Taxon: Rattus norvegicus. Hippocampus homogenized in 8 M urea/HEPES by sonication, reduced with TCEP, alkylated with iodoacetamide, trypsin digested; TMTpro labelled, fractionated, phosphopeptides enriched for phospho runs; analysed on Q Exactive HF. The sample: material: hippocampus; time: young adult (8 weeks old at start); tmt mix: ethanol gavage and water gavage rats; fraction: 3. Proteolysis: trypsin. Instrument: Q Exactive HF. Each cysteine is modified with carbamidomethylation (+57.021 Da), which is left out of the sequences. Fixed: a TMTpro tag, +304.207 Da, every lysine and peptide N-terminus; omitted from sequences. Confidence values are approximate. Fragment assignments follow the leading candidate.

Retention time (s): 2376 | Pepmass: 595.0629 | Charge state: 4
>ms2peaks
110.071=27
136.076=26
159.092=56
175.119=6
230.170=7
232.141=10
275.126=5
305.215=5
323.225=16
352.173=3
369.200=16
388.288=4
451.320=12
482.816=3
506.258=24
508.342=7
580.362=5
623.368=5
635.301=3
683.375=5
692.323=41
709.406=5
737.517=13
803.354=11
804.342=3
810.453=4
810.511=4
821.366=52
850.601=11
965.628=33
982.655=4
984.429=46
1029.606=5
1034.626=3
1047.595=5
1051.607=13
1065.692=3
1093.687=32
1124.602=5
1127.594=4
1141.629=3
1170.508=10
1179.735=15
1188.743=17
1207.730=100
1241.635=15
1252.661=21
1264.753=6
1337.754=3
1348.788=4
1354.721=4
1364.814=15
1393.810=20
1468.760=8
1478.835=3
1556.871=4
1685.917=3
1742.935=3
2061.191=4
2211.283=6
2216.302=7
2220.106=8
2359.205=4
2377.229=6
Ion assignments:
imm H	110.07
imm Y	136.08
imm W	159.09
y1	175.12
y2	232.14
int. HH	275.13
tag ion	305.22
y3-NH3	352.17
y3	369.20
y4	506.26
y5	635.30
y6	692.32
b1	737.52
y7-H2O	803.35
y7-NH3	804.34
y7	821.37
b2	850.60
b3	965.63
y8	984.43
a4	1065.69
b4	1093.69
y9	1170.51
a5	1179.74
b5	1207.73
b6	1393.81
b7	1556.87
b8	1685.92
b9	1742.94
p	2377.23
Sequence: KIDQNWYEGEHHGR
Certainty: 99%
Modifications: only the fixed ones; Error: +0.2 ppm; Intensity explained: 71%; Taxon: Rattus norvegicus; Measured neutral mass: 2376.222 Da; Residues the ladder does not order: none
Further peaks fit a co-eluting peptide: HHATYVNNLNVTEEK (4+), giving y1 451.32, y2 580.36, y3 709.41, y4 810.45, b7 1127.59, b8 1241.64, b9 1354.72, b10 1468.76